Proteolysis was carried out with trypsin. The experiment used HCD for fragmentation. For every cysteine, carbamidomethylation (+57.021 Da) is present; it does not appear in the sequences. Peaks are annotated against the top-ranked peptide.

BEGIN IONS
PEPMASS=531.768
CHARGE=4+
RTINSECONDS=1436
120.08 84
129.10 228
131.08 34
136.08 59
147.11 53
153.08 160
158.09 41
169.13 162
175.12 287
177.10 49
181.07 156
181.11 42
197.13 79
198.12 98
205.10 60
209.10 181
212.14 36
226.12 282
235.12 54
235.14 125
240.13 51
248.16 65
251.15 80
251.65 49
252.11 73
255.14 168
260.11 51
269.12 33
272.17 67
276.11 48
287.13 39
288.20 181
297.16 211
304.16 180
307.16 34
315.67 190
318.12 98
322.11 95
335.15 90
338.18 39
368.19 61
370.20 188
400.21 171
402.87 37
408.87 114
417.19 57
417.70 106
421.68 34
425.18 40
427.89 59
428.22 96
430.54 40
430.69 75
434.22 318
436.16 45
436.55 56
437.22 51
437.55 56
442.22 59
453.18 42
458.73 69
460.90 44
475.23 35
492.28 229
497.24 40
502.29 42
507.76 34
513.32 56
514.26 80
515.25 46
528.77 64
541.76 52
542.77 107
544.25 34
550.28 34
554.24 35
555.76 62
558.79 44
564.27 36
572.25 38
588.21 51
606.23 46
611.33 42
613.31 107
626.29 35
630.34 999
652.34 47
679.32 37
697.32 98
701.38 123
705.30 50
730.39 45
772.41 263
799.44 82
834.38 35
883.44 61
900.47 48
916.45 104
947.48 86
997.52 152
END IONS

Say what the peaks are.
{"175.12": "y1 +R", "335.15": "y2 +C", "434.22": "y3 +V", "630.34": "y5 +PV", "315.67": "y5++", "701.38": "y6 +A", "772.41": "y7 +A", "900.47": "y8 +Q", "997.52": "y9 +P", "181.07": "b1 +(carb)-H", "252.11": "b2 +A", "453.18": "b5 +SGG", "564.27": "b11++", "408.87": "b12+++ +P", "475.23": "b14+++ +QA", "158.09": "y1-NH3", "318.12": "y2-NH3", "417.19": "y3-NH3", "613.31": "y5-NH3", "883.44": "y8-NH3", "442.22": "y8-NH3++", "153.08": "a1", "240.13": "int AAP", "297.16": "int PQA", "338.18": "int TVH", "368.19": "int PQAA"}

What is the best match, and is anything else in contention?
(carb)-HASGGSTVHIHPQAAPVVCR, 0.99

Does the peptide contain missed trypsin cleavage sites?
No missed cleavages.